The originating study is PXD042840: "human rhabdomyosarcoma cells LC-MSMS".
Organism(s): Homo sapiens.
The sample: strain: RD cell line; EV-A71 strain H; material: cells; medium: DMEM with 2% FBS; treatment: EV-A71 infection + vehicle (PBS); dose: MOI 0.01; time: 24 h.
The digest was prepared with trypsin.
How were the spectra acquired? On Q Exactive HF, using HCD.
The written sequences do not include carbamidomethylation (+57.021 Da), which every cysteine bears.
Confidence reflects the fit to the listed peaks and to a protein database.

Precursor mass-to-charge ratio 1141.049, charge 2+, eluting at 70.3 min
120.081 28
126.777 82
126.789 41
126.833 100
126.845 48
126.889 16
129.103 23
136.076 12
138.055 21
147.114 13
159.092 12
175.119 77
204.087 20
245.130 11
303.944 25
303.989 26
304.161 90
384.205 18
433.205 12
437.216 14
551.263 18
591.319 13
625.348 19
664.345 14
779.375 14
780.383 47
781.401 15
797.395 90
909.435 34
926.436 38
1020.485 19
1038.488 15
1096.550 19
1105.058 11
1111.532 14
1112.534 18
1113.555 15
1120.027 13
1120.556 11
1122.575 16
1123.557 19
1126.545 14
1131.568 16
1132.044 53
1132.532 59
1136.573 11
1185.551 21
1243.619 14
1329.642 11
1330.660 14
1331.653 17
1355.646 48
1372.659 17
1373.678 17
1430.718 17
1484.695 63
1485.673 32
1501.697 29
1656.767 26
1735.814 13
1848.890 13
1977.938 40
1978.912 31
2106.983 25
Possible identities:
1. [Gln->pyro-Glu]-QLPFRGDEGIFEESFIEER, probability 0.99
Molecular formula: C103H149N25O34 | Theoretical neutral mass: 2280.0699 Da | Matched intensity: 54% | Cleavages seen: 11 of 18 | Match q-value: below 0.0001 | Protein: Sorting nexin-12 (SNX12, Q9UMY4) | Position in protein: 101-119 | Taxon: Homo sapiens | Order not shown by the fragments: Q1-R5, G6-D7, G9-I10, S14-F15
Assigned peaks: 175.12 (y1+); 304.16 (y2+); 433.21 (y3+); 780.38 (y6+); 909.44 (y7+); 1038.49 (y8+); 1185.55 (y9+); 1355.65 (y11+); 1484.70 (y12+); 1656.77 (y14+); 625.35 (b5+); 797.40 (b7+); 926.44 (b8+); 1096.55 (b10+); 1243.62 (b11+); 1372.66 (b12+); 1501.70 (b13+); 1735.81 (b15+); 1848.89 (b16+); 1977.94 (b17+); 2106.98 (b18+); 1020.49 (y17-NH3++); 664.35 (b6-H2O+); 779.38 (b7-H2O+); 1132.04 (p-H2O++); 1132.53 (p-NH3++); 245.13 (internal PF); 120.08 (immonium F)